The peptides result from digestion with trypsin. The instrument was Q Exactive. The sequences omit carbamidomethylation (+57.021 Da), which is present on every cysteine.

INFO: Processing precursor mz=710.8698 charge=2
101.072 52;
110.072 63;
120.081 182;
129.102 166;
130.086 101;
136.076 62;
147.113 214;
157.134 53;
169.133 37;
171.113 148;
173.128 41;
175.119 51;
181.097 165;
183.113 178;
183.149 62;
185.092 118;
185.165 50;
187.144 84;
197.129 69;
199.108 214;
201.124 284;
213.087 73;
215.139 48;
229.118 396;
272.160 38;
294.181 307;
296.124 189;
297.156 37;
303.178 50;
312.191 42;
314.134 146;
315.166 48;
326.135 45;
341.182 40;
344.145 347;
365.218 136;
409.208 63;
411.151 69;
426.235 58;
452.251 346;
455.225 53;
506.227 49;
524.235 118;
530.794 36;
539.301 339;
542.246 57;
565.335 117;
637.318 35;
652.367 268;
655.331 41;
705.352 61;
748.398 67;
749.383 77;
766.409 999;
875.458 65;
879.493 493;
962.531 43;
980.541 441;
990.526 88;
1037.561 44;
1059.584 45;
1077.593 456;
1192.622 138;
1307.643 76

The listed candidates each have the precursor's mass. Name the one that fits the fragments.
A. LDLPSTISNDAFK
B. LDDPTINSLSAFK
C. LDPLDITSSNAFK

B (LDDPTINSLSAFK). Count the b and y ions that match: 6 for A, 17 for B and 6 for C.

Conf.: very strong, 99%
What each peak is: 147.113 [y1] | 294.181 [y2] | 365.218 [y3] | 452.251 [y4] | 565.335 [y5] | 652.367 [y6] | 766.409 [y7] | 879.493 [y8] | 980.541 [y9] | 1077.593 [y10] | 539.301 [y10^2] | 1192.622 [y11] | 1307.643 [y12] | 229.118 [b2] | 344.145 [b3] | 542.246 [b5] | 655.331 [b6] | 129.102 [y1-18] | 130.086 [y1-17] | 748.398 [y7-18] | 749.383 [y7-17] | 962.531 [y9-18] | 1059.584 [y10-18] | 326.135 [b3-18] | 524.235 [b5-18] | 637.318 [b6-18] | 201.124 [a2] | 171.113 [int. PT-28] | 181.097 [int. PT-18] | 185.092 [int. DP-28] | 187.144 [int. TI-28] | 197.129 [int. TI-18] | 199.108 [int. PT] | 213.087 [int. DP] | 215.139 [int. TI] | 272.160 [int. LSA] | 296.124 [int. DPT-18] | 297.156 [int. INS-18] | 312.191 [int. PTI] | 314.134 [int. DPT] | 315.166 [int. INS] | 426.235 [int. PTIN] | 120.081 [F immonium]